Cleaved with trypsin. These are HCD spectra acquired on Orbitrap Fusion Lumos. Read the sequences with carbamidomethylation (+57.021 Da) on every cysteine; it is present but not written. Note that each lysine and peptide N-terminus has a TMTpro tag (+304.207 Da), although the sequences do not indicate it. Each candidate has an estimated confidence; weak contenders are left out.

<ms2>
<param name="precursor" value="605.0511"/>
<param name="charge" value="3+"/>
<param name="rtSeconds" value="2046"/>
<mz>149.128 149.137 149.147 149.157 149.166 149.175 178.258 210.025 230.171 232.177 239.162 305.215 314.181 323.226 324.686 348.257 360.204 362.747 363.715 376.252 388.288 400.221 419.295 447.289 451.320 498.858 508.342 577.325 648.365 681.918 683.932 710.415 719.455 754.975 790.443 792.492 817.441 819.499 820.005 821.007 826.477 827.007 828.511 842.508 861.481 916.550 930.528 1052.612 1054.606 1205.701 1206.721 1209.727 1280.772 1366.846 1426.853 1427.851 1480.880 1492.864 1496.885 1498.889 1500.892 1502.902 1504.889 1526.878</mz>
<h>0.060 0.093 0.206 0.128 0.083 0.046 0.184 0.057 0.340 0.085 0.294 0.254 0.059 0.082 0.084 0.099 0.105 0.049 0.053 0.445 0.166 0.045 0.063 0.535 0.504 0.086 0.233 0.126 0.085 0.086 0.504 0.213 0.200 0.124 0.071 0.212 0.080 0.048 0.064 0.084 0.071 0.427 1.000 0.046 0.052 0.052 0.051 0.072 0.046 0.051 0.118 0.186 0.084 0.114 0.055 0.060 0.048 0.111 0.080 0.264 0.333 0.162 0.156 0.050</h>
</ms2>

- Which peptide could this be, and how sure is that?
  AAPGSELKK
Confidence: 0.98
Lower-ranked matches: none in contention

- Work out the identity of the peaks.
  whole tag 305.215, a1 348.257, b1 376.252, a2 419.295, b2 447.289, y1 451.320, y3^2+ 498.858, b8^2+ 681.918, y7^2+ 683.932, y8^2+ 719.455, b6 817.441, PGSELK internal 916.550, b7 930.528, y7 1366.846

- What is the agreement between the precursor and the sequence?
  The theoretical value, m/z 605.0503, yields a relative error of +1.3 ppm.

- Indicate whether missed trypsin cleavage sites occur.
  Total missed: 1 (after K8).

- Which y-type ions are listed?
  y1, y3, y7 and y8.

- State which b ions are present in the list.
  b1, b2, b6, b7 and b8.